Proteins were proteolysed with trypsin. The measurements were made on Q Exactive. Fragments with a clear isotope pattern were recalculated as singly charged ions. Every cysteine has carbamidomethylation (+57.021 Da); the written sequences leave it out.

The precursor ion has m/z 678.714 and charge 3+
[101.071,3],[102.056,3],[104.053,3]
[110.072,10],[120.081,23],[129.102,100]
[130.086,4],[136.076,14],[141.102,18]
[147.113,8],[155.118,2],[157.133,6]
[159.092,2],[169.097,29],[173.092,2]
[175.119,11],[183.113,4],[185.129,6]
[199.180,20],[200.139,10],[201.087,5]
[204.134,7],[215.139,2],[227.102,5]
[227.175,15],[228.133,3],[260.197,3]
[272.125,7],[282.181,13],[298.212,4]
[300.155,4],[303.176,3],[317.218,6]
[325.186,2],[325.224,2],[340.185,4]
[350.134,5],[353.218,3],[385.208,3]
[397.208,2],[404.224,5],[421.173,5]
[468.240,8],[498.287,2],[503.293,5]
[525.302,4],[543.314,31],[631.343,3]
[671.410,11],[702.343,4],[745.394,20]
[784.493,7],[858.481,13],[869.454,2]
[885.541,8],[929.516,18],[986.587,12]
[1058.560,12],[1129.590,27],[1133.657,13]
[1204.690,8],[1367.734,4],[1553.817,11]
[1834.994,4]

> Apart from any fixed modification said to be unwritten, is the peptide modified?
The answer is no.

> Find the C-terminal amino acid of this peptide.
It is lysine (K).

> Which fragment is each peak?
102.06 (Imm-E), 120.08 (Imm-F), 129.10 (y1-H2O), 130.09 (y1-NH3), 136.08 (Imm-Y), 147.11 (y1), 183.11 (b2-NH3), 200.14 (b2), 204.13 (y2), 282.18 (PAI internal), 300.16 (IAD internal), 317.22 (y3), 325.19 (b7-H2O++), 340.19 (PEL internal), 350.13 (ADY internal), 353.22 (PAIA internal), 397.21 (PELG internal), 421.17 (ADYA internal), 525.30 (y5-H2O), 543.31 (y5), 671.41 (y6), 784.49 (y7), 885.54 (y8), 986.59 (y9), 1133.66 (y10), 1204.69 (y11), 1553.82 (y14), 1834.99 (y17)

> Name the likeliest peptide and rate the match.
- AKPAIADYAFTTLKPELGK, 0.99

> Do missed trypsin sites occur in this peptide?
Zero missed sites.

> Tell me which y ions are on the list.
y1, y2, y3, y5, y6, y7, y8, y9, y10, y11, y14 and y17.

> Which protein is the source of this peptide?
GTP-binding protein 10 (GTPBP10, A4D1E9), residues 171 to 189.

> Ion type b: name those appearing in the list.
b2.